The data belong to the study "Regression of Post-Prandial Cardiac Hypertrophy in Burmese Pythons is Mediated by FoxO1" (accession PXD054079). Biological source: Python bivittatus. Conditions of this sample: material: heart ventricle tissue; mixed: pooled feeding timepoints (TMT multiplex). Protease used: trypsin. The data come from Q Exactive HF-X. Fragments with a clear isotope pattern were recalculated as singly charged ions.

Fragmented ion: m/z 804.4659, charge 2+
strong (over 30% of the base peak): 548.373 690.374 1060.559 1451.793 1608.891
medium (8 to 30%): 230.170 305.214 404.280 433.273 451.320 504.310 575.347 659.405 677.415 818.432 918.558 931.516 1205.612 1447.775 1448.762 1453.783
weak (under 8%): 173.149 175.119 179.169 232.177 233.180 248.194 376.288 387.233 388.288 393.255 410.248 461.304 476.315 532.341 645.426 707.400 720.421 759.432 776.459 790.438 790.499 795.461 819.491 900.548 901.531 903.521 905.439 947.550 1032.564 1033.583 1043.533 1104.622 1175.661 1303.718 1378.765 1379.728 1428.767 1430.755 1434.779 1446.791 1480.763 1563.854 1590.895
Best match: (tmtpro)-QAADQLEPK(tmtpro)
Confidence: firm, 99%
Mods: a TMTpro tag on the N-terminus and a TMTpro tag on K9
Chemical formula: C58[13C]14H120N14[15N]4O22
Intensity explained: 55%
Cleavages seen: 8 of 8
From protein: Nuclear mitotic apparatus protein 1 isoform X1 (NUMA1, A0A9F5J818)
Taxon: Python bivittatus
Residues whose order the peaks leave open: none
Peaks accounted for:
y(2): 548.373
b(7): 1060.559
b(4): 690.374
b(1): 433.273
b(5): 818.432
b(6): 931.516
whole tag: 305.214
b(2): 504.310
b(3): 575.347
y(3): 677.415
y(1): 451.320
y(3)-H2O: 659.405
y(5): 918.558
y(5)-NH3: 901.531
y(8): 1175.661
y(6): 1033.583
y(4): 790.499
y(7): 1104.622
a(6): 903.521
a(7): 1032.564
a(5): 790.438
prec-H2O++: 795.461
b(7)-NH3: 1043.533
a(2): 476.315
y(5)-H2O: 900.548